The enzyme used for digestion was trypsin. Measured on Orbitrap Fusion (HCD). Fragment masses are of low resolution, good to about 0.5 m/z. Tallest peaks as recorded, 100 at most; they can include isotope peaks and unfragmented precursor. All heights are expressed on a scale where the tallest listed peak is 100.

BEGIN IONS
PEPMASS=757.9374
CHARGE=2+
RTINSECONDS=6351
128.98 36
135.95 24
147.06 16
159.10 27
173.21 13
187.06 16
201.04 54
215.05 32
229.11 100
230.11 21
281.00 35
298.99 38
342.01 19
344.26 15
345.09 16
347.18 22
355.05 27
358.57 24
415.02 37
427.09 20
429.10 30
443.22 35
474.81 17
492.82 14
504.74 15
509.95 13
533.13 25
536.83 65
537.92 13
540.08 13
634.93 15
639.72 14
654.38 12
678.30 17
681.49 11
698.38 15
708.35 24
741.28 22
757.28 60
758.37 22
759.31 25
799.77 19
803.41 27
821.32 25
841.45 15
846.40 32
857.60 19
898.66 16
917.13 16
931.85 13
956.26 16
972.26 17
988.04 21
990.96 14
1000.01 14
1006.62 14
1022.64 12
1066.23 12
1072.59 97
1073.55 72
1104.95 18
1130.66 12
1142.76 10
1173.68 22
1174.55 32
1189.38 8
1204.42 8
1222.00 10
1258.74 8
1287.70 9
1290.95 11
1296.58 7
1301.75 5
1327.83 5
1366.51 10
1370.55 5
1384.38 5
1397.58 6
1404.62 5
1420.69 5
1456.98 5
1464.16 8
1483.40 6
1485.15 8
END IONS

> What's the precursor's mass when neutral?
1513.860 Da. Working: subtract the proton mass 1.00728 from the m/z, then multiply by 2.

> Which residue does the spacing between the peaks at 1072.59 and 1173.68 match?
Observed 101.09, residue mass 101.05, matched to threonine (T).

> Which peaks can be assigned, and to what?
229.11: b2; 1072.59: y10; 1073.55: y10 isotope; 536.83: y10++; 201.04: a2; 128.98: y1-H2O; 443.22: b4; 846.40: y8; 708.35: y13++; 1173.68: y11; 347.18: y3; 147.06: y1; 841.45: a8

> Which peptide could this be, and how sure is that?
VEITPESILSVLSK (secure, 99%)

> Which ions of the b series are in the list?
b2 and b4.

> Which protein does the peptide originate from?
Regulation of nuclear pre-mRNA domain-containing protein 2 (rprd2.L, A0A1L8FBU2), residues 543 to 556; number of other genes with the same peptide: 1.

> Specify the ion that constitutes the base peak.
That peak, m/z 229.11, is b2: the first 2 residues (VE), charge 1+.

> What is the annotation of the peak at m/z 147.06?
You are looking at y1 at m/z 147.06, which corresponds to the last residue (K), charge 1+.